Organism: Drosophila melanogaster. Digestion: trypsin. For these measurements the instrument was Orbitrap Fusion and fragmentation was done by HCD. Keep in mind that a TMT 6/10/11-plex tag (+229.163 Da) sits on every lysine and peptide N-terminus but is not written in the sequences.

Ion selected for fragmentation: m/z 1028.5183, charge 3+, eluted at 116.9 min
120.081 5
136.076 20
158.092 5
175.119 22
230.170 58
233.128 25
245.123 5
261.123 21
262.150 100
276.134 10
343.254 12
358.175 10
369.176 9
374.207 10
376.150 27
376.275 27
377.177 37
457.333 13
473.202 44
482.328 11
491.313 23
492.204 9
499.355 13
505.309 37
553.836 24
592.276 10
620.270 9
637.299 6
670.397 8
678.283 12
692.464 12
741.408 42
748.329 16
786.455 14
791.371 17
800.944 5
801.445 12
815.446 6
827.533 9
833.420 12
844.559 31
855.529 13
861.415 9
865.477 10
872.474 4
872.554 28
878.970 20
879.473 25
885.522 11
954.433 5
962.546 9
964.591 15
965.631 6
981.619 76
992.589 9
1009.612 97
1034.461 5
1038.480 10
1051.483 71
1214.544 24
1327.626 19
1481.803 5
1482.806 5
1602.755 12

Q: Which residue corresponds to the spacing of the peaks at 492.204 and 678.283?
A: Difference 186.079, in line with tryptophan (W) (residue mass 186.079).

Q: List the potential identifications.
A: LRPLYHPPYDFQLYPYLWDDSR
Confidence in the match: fairly confident, 90%

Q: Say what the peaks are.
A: 175.119 [y1], 262.150 [y2], 377.177 [y3], 492.204 [y4], 678.283 [y5], 791.371 [y6], 954.433 [y7], 1051.483 [y8], 1214.544 [y9], 1327.626 [y10], 1602.755 [y12], 343.254 [b1], 499.355 [b2], 872.554 [b5], 1009.612 [b6], 505.309 [b6(2+)], 553.836 [b7(2+)], 1481.803 [b10], 741.408 [b10(2+)], 878.970 [b12(2+)], 158.092 [y1-NH3], 245.123 [y2-NH3], 1034.461 [y8-NH3], 482.328 [b2-NH3], 692.464 [b4-NH3], 855.529 [b5-NH3], 992.589 [b6-NH3], 844.559 [a5], 981.619 [a6], 233.128 [PY-CO internal], 261.123 [PY internal], 276.134 [FQ internal], 358.175 [PPY internal], 374.207 [PLY internal], 376.150 [PYD internal], 473.202 [PPYD internal], 620.270 [PPYDF internal], 748.329 [PPYDFQ internal], 120.081 [immonium F], 136.076 [immonium Y], 230.170 [intact tag], 879.473 [b12(2+) M+1], 1482.806 [b10 M+1]